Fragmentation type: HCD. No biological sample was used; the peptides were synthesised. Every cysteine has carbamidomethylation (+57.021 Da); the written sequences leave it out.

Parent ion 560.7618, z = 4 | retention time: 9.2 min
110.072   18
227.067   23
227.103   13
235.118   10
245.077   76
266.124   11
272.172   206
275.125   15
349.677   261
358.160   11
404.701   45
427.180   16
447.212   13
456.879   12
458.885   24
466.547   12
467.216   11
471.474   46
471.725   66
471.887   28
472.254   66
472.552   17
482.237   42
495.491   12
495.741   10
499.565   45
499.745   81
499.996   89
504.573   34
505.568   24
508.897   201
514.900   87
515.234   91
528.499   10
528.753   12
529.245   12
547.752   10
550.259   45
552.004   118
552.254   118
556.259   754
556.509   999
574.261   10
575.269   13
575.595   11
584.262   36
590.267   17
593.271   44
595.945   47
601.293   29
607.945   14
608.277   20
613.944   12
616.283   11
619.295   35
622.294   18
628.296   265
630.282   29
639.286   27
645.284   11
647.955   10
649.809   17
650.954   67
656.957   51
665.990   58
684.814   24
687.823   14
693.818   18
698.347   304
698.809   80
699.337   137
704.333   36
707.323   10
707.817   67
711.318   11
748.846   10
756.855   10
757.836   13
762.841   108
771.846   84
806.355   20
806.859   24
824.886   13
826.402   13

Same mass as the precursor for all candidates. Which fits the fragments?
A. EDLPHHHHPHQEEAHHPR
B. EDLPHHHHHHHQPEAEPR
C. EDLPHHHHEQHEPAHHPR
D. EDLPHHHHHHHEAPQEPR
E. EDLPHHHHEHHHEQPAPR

It is B, EDLPHHHHHHHQPEAEPR. Series b and y, matched ions: 14 for A, 26 for B, 15 for C, 20 for D and 15 for E.

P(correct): 0.99
Assigned peaks: y2 at 272.17 | y4 at 472.25 | y5 at 601.29 | y6 at 698.35 | y6 2+ at 349.68 | y7 at 826.40 | y8 2+ at 482.24 | y10 2+ at 619.30 | y11 2+ at 687.82 | y11 3+ at 458.89 | y12 3+ at 504.57 | y13 2+ at 824.89 | y13 3+ at 550.26 | y14 3+ at 595.95 | y15 3+ at 628.30 | y15 4+ at 471.47 | y16 3+ at 665.99 | y16 4+ at 499.75 | y17 3+ at 704.33 | y17 4+ at 528.50 | b2 at 245.08 | b3 at 358.16 | b10 2+ at 639.29 | b11 2+ at 707.82 | b12 2+ at 771.85 | b12 3+ at 514.90 | b14 3+ at 590.27 | b15 3+ at 613.94 | b16 3+ at 656.96 | y5-NH3 at 584.26 | y7-H2O 2+ at 404.70 | b2-H2O at 227.07 | b5-H2O at 574.26 | b6-H2O at 711.32 | b10-H2O 2+ at 630.28 | b11-H2O 2+ at 698.81 | b12-H2O 2+ at 762.84 | precursor-H2O 4+ at 556.26 | precursor-NH3 4+ at 556.51 | PE internal at 227.10 | PH internal at 235.12 | HQ internal at 266.12 | HH internal at 275.13 | PEAE internal at 427.18 | imm. H at 110.07 | y15 4+ isotope at 471.73 | y16 4+ isotope at 500.00 | b12 3+ isotope at 515.23 | y17 4+ isotope at 528.75